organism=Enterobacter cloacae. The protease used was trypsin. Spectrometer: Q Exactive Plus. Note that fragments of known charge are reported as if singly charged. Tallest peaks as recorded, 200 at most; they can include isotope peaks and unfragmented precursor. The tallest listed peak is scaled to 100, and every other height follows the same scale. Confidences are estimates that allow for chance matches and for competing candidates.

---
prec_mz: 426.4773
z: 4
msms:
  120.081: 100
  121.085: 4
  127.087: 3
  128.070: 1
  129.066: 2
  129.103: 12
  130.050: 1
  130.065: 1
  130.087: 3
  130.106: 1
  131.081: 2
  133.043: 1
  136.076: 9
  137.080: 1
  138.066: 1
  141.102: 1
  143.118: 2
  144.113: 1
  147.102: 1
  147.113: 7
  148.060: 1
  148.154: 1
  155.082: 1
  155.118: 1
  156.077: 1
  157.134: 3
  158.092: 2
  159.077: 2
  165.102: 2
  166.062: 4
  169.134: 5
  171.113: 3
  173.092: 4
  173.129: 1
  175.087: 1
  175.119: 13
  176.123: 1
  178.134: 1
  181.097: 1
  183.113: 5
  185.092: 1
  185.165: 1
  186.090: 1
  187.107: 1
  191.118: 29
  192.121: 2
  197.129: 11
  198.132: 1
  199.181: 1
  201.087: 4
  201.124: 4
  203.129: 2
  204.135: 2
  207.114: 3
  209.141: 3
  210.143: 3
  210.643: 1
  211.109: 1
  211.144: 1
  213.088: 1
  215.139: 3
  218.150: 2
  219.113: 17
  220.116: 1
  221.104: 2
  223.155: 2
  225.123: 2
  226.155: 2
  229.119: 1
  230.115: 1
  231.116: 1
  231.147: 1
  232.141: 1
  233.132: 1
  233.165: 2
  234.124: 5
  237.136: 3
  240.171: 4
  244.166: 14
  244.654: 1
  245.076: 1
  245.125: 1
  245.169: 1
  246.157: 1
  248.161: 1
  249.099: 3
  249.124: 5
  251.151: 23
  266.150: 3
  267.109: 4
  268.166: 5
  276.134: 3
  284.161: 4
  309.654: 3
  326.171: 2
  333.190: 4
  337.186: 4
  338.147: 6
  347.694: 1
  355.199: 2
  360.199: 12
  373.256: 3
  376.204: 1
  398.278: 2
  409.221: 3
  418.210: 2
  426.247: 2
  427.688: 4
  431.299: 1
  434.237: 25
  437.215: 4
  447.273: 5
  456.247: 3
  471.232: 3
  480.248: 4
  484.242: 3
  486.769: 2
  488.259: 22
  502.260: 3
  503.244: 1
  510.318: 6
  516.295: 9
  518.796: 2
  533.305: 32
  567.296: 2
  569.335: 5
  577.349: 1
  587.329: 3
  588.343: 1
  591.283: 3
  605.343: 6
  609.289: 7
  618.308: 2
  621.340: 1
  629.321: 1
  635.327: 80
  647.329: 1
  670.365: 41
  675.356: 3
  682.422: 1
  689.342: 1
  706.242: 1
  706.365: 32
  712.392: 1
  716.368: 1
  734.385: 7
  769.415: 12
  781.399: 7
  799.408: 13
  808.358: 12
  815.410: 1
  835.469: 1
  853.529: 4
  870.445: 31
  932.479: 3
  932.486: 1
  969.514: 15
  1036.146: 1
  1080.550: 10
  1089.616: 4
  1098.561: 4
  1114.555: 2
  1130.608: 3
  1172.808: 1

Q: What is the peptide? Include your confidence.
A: LHPVSAEVAEHVTASR
Confidence: very strong, 99%
Other possibilities: none in contention

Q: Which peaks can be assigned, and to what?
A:
| m/z | ion |
|---|---|
| 158.092 | y(1)-NH3 |
| 175.119 | y(1) |
| 176.123 | y(1) isotope |
| 223.155 | a(2) |
| 245.125 | y(2)-NH3 |
| 251.151 | b(2) |
| 266.150 | PVS-H2O internal |
| 284.161 | PVS internal |
| 333.190 | y(3) |
| 338.147 | AEH internal |
| 355.199 | PVSA internal |
| 409.221 | HVTA internal |
| 434.237 | y(4) |
| 437.215 | VAEH internal |
| 447.273 | b(4) |
| 484.242 | PVSAE internal |
| 516.295 | b(5)-H2O |
| 533.305 | y(5) |
| 577.349 | a(6) |
| 587.329 | b(6)-H2O |
| 605.343 | b(6) |
| 670.365 | y(6) |
| 716.368 | b(7)-H2O |
| 734.385 | b(7) |
| 781.399 | y(7)-H2O |
| 799.408 | y(7) |
| 870.445 | y(8) |
| 969.514 | y(9) |
| 1080.550 | y(10)-H2O |
| 1098.561 | y(10) |

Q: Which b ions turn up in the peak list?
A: b2, b4, b6 and b7.

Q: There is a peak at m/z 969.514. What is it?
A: Identity of m/z 969.514: y(9) - the last 9 residues (VAEHVTASR), charge 1+.

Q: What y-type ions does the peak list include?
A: y1, y3, y4, y5, y6, y7, y8, y9 and y10.

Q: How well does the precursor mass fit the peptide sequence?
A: The error is +0.2 ppm relative to the theoretical m/z of 426.4772.